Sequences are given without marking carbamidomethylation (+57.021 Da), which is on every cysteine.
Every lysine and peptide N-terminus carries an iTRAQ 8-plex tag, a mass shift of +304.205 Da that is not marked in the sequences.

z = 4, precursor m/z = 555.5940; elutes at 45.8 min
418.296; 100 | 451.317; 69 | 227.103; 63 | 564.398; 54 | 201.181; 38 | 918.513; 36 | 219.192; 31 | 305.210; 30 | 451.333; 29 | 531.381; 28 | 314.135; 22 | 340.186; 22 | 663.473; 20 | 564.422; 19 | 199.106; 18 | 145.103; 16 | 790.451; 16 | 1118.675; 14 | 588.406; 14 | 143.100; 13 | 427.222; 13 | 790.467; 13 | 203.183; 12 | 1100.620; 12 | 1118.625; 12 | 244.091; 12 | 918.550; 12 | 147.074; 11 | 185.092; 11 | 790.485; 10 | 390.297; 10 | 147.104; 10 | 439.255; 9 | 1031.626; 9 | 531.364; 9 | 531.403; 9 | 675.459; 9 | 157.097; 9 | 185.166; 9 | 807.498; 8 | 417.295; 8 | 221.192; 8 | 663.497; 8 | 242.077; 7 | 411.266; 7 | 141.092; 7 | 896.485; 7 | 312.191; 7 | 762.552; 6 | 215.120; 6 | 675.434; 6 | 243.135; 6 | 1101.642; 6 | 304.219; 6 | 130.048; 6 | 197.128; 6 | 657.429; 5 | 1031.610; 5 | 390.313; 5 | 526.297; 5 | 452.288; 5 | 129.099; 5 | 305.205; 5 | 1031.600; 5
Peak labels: 451.317: y1 +K; 564.398: y2 +L; 663.473: y3 +V; 762.552: y4 +V; 418.296: b1 +L; 531.381: b2 +L; 588.406: b3 +G; 675.434: b4 +S; 790.467: b5 +D; 918.513: b6 +Q; 1031.600: b7 +L; 1118.625: b8 +S; 657.429: b4-H2O; 1100.620: b8-H2O; 390.297: a1; 314.135: internal SPE; 340.186: internal PEL; 439.255: internal PELV; 305.210: cleaved tag
Assignment: LLGSDQLSPELVVLK (99%)
Mods: only the fixed ones
Chemical formula: C87[13C]14H175N23[15N]2O29
Error: +3.2 ppm

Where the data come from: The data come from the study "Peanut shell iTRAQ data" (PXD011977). The sample analysed here came from Arachis hypogaea. Proteolysis was carried out with trypsin. For these measurements the instrument was TripleTOF 5600.